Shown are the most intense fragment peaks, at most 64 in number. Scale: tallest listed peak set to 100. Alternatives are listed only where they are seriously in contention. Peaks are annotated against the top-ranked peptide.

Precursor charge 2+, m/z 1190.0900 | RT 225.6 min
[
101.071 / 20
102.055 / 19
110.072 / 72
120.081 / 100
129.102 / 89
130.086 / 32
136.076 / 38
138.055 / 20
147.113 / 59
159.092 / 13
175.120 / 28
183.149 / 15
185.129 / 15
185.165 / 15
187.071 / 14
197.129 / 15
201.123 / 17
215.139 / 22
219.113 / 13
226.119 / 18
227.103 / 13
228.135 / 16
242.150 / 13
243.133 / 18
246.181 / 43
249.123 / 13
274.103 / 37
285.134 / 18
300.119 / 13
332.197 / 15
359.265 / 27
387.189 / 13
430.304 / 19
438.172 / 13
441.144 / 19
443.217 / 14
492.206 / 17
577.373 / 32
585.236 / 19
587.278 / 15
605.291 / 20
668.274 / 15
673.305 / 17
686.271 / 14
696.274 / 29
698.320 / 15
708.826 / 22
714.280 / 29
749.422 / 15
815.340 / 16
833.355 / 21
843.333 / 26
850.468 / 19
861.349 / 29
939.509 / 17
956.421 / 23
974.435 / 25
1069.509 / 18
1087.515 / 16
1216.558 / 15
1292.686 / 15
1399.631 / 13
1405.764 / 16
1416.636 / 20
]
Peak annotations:
y1: 147.113
y2: 246.181
y3: 359.265
y4: 430.304
y5: 577.373
y7: 749.422
y8: 850.468
y12: 1292.686
y13: 1405.764
b6: 714.280
b7: 861.349
b8: 974.435
b9: 1087.515
b10: 1216.558
b11++: 673.305
b12: 1416.636
b12++: 708.826
y1-H2O: 129.102
y1-NH3: 130.086
b6-H2O: 696.274
b7-H2O: 843.333
b8-H2O: 956.421
b9-H2O: 1069.509
b12-NH3: 1399.631
a1: 102.055
a2: 249.123
a7: 833.355
int AI: 185.129
int IT-H2O: 197.129
int IT: 215.139
int FA: 219.113
int LE: 243.133
int TGD: 274.103
int HF: 285.134
int FAL: 332.197
int ITGD: 387.189
int N[Deamidated]GQH: 438.172
int LEEA: 443.217
Imm-Q: 101.071
Imm-H: 110.072
Imm-F: 120.081
Candidate peptides:
1) EFN[Deamidated]GQHFILEEAITGDFALVK: 70%
2) EFNGQ[Deamidated]HFILEEAITGDFALVK: 15%
Precursor neutral mass: 2378.165 Da

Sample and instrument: Species: Homo sapiens. The study maps proteome changes in primary human peripheral blood mononuclear cells after inflammatory stimulation and after additional treatment with the anti-inflammatory drug dexamethasone. This dataset holds only the cytoplasmic protein fractions of stimulated, dexamethasone-treated cells from three donors, each measured in several runs. Experimental condition: material: peripheral blood mononuclear cells; treatment: inflammatory stimulation plus dexamethasone; extract: cytoplasmic proteins. Digestion enzyme: trypsin. Fragmentation type: HCD.